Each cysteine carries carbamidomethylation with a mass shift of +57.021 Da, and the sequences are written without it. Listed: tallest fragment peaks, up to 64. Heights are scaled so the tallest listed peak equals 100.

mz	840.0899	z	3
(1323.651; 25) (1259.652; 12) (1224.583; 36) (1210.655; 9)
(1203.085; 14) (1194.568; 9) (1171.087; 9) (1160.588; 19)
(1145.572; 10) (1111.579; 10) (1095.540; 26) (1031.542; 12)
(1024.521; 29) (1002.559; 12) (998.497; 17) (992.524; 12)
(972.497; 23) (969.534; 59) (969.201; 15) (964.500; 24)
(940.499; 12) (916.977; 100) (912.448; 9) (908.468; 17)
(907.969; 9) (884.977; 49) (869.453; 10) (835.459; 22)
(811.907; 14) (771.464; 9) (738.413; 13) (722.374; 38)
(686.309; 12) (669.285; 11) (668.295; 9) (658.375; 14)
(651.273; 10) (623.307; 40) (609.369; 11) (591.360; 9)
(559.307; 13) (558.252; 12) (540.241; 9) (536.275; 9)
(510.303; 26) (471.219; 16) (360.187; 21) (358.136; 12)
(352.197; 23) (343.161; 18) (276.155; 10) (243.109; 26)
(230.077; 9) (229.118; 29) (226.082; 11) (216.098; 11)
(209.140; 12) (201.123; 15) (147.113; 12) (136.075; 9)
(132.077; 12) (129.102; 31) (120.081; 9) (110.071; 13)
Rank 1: IDNQSQPLGNKVEMEIVSM[+15.9949]LEK (0.99)
Mods: oxidation on M19
Formula: C106H180N28O38S2
Mass error: +1.0 ppm
Explained intensity: 75%
Protein match: Tropomodulin-1 (TMOD1, P28289)
Residues: 287-308
Protein's organism: Homo sapiens
Precursor neutral mass: 2517.248 Da
Ions assigned:
(1323.651; 25) [y11] (1259.652; 12) [y11-CH4SO] (1224.583; 36) [y10] (1210.655; 9) [?]
(1203.085; 14) [y21++] (1194.568; 9) [y21-NH3++] (1171.087; 9) [y21-CH4SO++] (1160.588; 19) [y10-CH4SO]
(1145.572; 10) [y20++] (1111.579; 10) [?] (1095.540; 26) [y9] (1031.542; 12) [y9-CH4SO]
(1024.521; 29) [y18++] (1002.559; 12) [?] (998.497; 17) [?] (992.524; 12) [y18-CH4SO++]
(972.497; 23) [y17-NH3++] (969.534; 59) [?] (969.201; 15) [?] (964.500; 24) [y8]
(940.499; 12) [?] (916.977; 100) [y16++] (912.448; 9) [?] (908.468; 17) [y16-NH3++]
(907.969; 9) [y16-H2O++] (884.977; 49) [y16-CH4SO++] (869.453; 10) [?] (835.459; 22) [y7]
(811.907; 14) [y14++] (771.464; 9) [y7-CH4SO] (738.413; 13) [?] (722.374; 38) [y6]
(686.309; 12) [b6] (669.285; 11) [b6-NH3] (668.295; 9) [b6-H2O] (658.375; 14) [y6-CH4SO]
(651.273; 10) [?] (623.307; 40) [y5] (609.369; 11) [PLGNKV internal] (591.360; 9) [?]
(559.307; 13) [y5-CH4SO] (558.252; 12) [b5] (540.241; 9) [b5-H2O] (536.275; 9) [y4]
(510.303; 26) [PLGNK internal] (471.219; 16) [b4] (360.187; 21) [?] (358.136; 12) [DNQ internal]
(352.197; 23) [?] (343.161; 18) [b3] (276.155; 10) [y2] (243.109; 26) [NQ internal]
(230.077; 9) [DN internal] (229.118; 29) [b2] (226.082; 11) [?] (216.098; 11) [QS internal]
(209.140; 12) [?] (201.123; 15) [a2] (147.113; 12) [y1] (136.075; 9) [?]
(132.077; 12) [?] (129.102; 31) [y1-H2O] (120.081; 9) [?] (110.071; 13) [?]

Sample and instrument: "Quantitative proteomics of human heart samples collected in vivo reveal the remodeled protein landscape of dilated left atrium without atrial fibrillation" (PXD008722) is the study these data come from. Sample species: Homo sapiens. Sample details: material: right atrium biopsy; clinical group: mitral valve regurgitation; fraction: 7. The proteins were cleaved with trypsin. Precursors were fragmented using HCD; instrument: Q Exactive.